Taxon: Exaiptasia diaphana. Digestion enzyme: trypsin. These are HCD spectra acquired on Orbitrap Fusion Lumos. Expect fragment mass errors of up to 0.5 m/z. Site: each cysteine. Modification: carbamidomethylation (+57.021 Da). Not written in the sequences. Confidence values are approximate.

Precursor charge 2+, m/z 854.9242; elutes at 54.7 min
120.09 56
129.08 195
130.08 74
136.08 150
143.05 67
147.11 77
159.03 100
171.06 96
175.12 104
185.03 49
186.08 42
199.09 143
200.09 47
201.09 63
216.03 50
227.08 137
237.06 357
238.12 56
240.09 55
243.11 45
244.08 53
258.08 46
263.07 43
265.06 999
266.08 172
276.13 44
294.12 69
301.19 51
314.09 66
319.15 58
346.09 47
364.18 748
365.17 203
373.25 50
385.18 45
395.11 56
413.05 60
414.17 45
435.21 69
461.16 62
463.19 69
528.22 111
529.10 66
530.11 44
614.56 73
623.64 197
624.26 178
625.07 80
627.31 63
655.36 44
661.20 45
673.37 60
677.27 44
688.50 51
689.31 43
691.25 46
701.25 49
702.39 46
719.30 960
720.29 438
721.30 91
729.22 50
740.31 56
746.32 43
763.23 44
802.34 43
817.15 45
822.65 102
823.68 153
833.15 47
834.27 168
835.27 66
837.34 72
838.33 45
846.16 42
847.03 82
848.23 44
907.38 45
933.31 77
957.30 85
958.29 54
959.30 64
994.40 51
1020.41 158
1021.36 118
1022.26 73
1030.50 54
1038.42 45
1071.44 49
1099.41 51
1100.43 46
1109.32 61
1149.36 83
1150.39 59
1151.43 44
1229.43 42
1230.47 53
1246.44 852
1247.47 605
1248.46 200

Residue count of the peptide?
Residue count: 16.

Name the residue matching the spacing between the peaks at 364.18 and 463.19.
The step is 99.01; valine (V) has residue mass 99.07 and matches it.

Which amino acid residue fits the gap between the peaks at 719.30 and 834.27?
The distance between the peaks is 114.97, which fits the residue mass of aspartate (D), 115.03.

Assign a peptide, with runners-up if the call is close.
TYVVPESVDPSSVSSR (99%)

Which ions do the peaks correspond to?
136.08 imm Y | 175.12 y1 | 237.06 a2 | 244.08 y2-H2O | 265.06 b2 | 346.09 b3-H2O | 364.18 b3 | 365.17 b3 13C | 435.21 a4 | 463.19 b4 | 623.64 y12++ | 661.20 a6 | 701.25 y7-H2O | 719.30 y7 | 720.29 y7 13C | 834.27 y8 | 835.27 y8 13C | 933.31 y9 | 1020.41 y10 | 1021.36 y10 13C | 1149.36 y11 | 1150.39 y11 13C | 1246.44 y12 | 1247.47 y12 13C